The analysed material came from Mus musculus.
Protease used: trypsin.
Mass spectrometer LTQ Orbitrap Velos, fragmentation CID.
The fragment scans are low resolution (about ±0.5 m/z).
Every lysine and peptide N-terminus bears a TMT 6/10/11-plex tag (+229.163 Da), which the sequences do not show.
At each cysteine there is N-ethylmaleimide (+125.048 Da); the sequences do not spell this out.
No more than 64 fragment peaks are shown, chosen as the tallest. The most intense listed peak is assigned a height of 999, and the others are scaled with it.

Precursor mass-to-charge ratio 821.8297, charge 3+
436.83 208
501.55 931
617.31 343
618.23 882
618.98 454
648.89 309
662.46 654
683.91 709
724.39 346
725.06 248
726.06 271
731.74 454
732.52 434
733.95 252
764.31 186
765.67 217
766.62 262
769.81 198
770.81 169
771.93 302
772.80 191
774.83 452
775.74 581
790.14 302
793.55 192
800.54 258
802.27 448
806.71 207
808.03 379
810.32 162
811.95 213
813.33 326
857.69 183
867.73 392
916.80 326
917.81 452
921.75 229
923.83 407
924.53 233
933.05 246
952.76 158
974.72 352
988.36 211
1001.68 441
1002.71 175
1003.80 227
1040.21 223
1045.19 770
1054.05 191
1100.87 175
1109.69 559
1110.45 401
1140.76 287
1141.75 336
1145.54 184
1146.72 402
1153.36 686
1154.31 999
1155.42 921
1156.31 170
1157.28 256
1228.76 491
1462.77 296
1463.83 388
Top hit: RKEEPPQPQLANGALK
Confidence in the match: 99%
Modifications: only the fixed ones
Elemental formula: C101[13C]12H190N27[15N]3O30
Source protein: GEL complex subunit OPTI (Rab5if, Q9CQT9)
Protein positions: 6-21
Precursor neutral mass: 2462.467 Da
Order not shown by the fragments: R1-E3, P5-Q7, P8-Q9, L10-N12, L15-K16
Peaks accounted for:
- 436.83: b3^2
- 501.55: b4^2
- 617.31: y4
- 662.46: b7^2
- 731.74: y5 or y12^2
- 774.83: b9^2
- 924.53: b12^2
- 952.76: b13^2
- 988.36: b14^2
- 1001.68: b4
- 1002.71: b4 13C
- 1140.76: y9
- 1462.77: y12